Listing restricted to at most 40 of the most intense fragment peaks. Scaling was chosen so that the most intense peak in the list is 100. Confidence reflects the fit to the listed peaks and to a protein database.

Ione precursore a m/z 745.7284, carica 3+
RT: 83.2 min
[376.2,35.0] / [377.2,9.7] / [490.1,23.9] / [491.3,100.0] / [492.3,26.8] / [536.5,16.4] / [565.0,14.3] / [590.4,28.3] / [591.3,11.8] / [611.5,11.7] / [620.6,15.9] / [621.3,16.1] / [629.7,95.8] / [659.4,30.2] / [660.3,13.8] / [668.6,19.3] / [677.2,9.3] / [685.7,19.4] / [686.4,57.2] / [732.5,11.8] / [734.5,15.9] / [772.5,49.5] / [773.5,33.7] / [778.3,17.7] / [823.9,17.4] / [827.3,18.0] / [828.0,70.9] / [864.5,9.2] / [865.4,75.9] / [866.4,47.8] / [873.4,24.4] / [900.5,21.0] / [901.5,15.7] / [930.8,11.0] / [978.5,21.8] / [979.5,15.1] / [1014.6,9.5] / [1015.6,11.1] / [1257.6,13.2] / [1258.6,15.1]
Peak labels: y1 +K[TMT6plex] (376.2), y2 +D (491.3), y3 +V (590.4), y5 +DC[Carbamidomethyl] (865.4), y6 +I (978.5), y9++ +GGE (611.5), y10++ +N (668.6), y11++ +Q (732.5), b4 (659.4), b5 +I (772.5), b6 +Q (900.5), b7 +N (1014.6), b8++ +G (536.5), b9++ +G (565.0), b10 +E (1257.6), b10++ (629.7), b11++ +I (686.4), b14++ +DC[Carbamidomethyl]V (873.4), b15++ +D (930.8), b12-H2O++ (734.5), y1 iso1 (377.2), y2 iso1 (492.3), y3 iso1 (591.3), b4 iso1 (660.3), y5 iso1 (866.4), y6 iso1 (979.5)
Candidates, best first:
  [TMT6plex]-SQTLIQNGGEIDC[Carbamidomethyl]VDK[TMT6plex] [secure]
Modifications: a TMT 6/10/11-plex tag on the N-terminus, carbamidomethylation on C13 and a TMT 6/10/11-plex tag on K16
Formula: C88[13C]8H161N23[15N]2O33S
Precursor error: +0.7 ppm
Intensity explained: 73%
Cleavages seen: 11 of 15
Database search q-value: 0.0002
Organism: Homo sapiens
Measured neutral mass: 2234.163 Da
Order not fixed by the main ion series: S1-L4, D12-C13

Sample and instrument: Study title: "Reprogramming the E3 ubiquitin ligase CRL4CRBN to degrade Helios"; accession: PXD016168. Taxonomy: Homo sapiens. Recorded for this sample: run type: fraction series; strain: Jurkat; material: cells; health: T-cell acute lymphoblastic leukemia cell line; time: 4 hours; tmt channels: vehicle (DMSO) x3, ALV1 1 µM, ALV2 1 µM; fraction: 5. The proteins had been digested by trypsin. Instrument: Orbitrap Fusion Lumos; fragmentation: CID. MS2 resolution: low (0.5 m/z tolerance).